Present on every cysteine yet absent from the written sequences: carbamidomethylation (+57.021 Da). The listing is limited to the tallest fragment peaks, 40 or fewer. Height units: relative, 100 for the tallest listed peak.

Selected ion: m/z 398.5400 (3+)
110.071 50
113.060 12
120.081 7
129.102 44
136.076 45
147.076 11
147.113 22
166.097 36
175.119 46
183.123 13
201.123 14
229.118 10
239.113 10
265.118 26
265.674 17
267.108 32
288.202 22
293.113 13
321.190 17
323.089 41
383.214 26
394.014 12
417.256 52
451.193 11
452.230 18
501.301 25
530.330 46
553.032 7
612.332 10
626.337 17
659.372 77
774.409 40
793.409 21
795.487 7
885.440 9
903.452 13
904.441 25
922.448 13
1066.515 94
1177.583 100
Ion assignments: -
Possible sequences: none found

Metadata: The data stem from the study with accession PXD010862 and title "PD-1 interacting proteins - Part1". Sample organism: Mus musculus. Short-term expanded CD4+ T cells were lysed in n-dodecyl-β-maltoside buffer. Affinity purification was on Strep-Tactin beads with D-biotin elution, then tryptic digestion. Analysis was on an Orbitrap Fusion Lumos using DDA HCD for the spectral library and SWATH-MS for quantification. Sample conditions: material: CD4+ effector T cells; extract: Strep-Tactin affinity purification of PD-1 complexes. Enzyme used for proteolysis: trypsin. Tandem mass spectra were obtained on Orbitrap Fusion Lumos. The software merged each recognised isotope cluster into one peak at charge 1.